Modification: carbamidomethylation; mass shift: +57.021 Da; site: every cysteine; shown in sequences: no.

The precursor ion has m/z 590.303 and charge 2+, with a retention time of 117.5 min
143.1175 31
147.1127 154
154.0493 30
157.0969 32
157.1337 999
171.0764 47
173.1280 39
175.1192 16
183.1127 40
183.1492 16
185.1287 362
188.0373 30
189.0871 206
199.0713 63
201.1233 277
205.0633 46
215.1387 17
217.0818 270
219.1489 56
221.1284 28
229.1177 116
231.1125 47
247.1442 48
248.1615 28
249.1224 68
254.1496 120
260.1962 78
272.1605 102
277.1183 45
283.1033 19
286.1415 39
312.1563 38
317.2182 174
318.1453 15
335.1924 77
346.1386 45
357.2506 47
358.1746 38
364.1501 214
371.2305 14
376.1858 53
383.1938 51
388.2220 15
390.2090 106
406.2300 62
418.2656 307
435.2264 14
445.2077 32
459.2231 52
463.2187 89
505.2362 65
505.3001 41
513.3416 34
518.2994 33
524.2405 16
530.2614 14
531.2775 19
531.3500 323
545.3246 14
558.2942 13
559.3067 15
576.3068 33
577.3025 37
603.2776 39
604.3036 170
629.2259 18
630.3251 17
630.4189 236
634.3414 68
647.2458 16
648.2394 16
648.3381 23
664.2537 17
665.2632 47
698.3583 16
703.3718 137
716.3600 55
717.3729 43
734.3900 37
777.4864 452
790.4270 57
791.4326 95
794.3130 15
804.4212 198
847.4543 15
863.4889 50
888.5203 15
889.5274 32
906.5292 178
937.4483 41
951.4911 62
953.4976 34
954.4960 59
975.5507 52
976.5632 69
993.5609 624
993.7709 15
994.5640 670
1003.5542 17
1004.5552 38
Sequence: DLFTVVDSQR - 0.90
Formula: C51H82N14O18
Intensity explained: 14%
Species: Bdellovibrio bacteriovorus
Observed mass: 1178.591 Da
Residues whose order the peaks leave open: D1-L2, S8-Q9
Marked peaks: a2 = 201.1233; y7 = 804.4212; y5 = 604.3036; y6 = 703.3718; b2 = 229.1177; y3 = 390.2090; y4 = 505.2362; y8 = 951.4911; b3 = 376.1858; b4-H2O = 459.2231; b3-H2O = 358.1746; b5 = 576.3068; y1 = 175.1192; b5-H2O = 558.2942

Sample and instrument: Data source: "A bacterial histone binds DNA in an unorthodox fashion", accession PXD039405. Recorded for this sample: organism: Bdellovibrio bacteriovorus; material: cells; extract: whole cell extract; method: Q Exactive, HCD, 120 min gradient. Digest: trypsin. Tandem mass spectra were obtained by HCD.